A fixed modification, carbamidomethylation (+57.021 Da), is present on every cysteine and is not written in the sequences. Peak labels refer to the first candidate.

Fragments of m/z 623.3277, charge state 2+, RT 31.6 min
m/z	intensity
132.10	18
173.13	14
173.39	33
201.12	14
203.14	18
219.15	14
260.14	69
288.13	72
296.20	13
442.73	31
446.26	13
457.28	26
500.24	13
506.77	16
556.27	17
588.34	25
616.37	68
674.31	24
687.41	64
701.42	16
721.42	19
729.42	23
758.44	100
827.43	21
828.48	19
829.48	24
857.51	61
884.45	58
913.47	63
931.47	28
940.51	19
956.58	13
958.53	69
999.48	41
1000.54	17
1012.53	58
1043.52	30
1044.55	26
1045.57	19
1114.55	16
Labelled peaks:
288.13  b2
260.14  a2
958.53  y8
1043.52  b8
588.34  y5
829.48  y7
940.51  y8-H2O
132.10  y1
203.14  y2
701.42  y6
1114.55  b9
ID: TWEQLKQEAL
Estimated probability: 0.99
Other contenders: none
Mods: none | Elemental formula: C56H88N14O18 | Calculated monoisotopic mass: 1244.6401 Da | Matched intensity: 29% | Protein match: Putative ABC transporter-binding protein (FEAC_27220, A0A0D8FQH5) | Residues: 185-194 | Organism: Ferrimicrobium acidiphilum | Measured neutral mass: 1244.641 Da | Cleavage: one end was not made by the enzyme

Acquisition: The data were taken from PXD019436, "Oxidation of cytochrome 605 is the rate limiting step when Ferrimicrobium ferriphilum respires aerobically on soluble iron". This one is from Ferrimicrobium acidiphilum DSM 19497. Conditions of this sample: run type: fraction series; strain: DSM 19497; material: cells; fraction: basic reverse phase fraction 07. Digestion protease: trypsin. Fragment spectra were generated by HCD and measured on Orbitrap Fusion.